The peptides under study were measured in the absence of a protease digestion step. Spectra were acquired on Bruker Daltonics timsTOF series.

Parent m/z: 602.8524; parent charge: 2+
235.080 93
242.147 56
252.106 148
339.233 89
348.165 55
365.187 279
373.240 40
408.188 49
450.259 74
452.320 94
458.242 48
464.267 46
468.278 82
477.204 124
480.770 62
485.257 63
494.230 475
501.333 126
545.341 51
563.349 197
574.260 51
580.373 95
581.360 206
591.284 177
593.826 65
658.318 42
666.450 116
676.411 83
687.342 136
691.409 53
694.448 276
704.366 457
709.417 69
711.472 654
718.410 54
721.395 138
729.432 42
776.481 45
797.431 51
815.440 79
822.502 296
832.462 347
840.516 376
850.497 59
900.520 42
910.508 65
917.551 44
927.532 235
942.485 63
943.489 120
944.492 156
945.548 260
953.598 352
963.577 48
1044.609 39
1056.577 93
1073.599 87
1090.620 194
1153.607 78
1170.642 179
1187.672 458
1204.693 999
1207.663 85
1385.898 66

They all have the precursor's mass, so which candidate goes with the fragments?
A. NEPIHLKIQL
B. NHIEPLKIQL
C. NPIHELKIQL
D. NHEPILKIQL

(B)
b and y ion matches: 8 for A, 13 for B, 8 for C and 10 for D.

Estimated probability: 0.99
Identified fragments: p (1204.69), y_6 (711.47), b_4 (494.23), b_6 (704.37), y_7 (840.52), y_8 (953.60), b_7 (832.46), y_7-H2O (822.50), b_3 (365.19), y_6-NH3 (694.45), b_8 (945.55), b_8-H2O (927.53), b_5 (591.28), b_2 (252.11), b_6-NH3 (687.34), y_4 (501.33), b_4-NH3 (477.20), internal-PLKIQ (580.37), internal-PLKI (452.32), b_2-NH3 (235.08), b_9-NH3 (1056.58), internal-PLK (339.23), b_9 (1073.60), internal-EPLK (468.28), b_7-NH3 (815.44), y_2-H2O (242.15), b_3-NH3 (348.17), b_5-NH3 (574.26), b_8-H2O++ (464.27), a_8 (917.55), y_3 (373.24)